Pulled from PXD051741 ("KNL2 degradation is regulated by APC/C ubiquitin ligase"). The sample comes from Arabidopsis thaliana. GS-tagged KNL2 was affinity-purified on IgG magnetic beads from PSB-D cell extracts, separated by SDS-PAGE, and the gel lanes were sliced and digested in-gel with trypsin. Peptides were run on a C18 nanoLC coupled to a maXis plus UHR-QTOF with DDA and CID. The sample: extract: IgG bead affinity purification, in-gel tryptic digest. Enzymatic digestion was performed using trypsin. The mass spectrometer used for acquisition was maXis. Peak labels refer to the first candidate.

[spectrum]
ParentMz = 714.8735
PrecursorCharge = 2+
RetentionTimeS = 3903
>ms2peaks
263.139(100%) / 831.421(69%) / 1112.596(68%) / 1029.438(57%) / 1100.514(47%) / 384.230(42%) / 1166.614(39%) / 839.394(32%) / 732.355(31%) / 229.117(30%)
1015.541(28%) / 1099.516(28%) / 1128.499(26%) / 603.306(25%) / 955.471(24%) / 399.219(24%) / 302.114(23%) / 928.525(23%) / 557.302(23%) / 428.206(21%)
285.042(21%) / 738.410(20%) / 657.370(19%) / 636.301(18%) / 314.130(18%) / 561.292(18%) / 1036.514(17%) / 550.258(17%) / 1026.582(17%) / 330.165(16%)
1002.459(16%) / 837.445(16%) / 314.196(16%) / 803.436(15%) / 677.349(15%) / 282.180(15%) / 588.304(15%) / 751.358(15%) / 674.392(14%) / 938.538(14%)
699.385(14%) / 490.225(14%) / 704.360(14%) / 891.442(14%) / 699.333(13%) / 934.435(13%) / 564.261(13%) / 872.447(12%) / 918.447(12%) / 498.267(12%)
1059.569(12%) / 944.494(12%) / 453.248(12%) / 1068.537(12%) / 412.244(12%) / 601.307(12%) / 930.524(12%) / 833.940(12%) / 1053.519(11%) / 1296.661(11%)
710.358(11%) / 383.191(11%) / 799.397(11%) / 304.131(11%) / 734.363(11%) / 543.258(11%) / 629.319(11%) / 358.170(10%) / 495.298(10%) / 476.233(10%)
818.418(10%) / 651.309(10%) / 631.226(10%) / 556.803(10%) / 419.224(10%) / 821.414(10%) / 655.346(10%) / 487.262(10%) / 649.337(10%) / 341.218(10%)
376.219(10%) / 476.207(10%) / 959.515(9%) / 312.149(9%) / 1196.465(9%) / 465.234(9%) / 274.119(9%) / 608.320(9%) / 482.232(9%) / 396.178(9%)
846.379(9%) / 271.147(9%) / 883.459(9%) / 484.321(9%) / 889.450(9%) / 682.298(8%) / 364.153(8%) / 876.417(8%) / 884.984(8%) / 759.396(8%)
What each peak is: 263.139: y2, 376.219: y3, 674.392: b6, 803.436: b7, 1053.519: b9, 1166.614: b10, 608.320: y5-H2O, 657.370: b6-NH3, 872.447: b8-H2O, 1036.514: b9-NH3
Candidate: FKDVALESYLPF
Conf.: 55%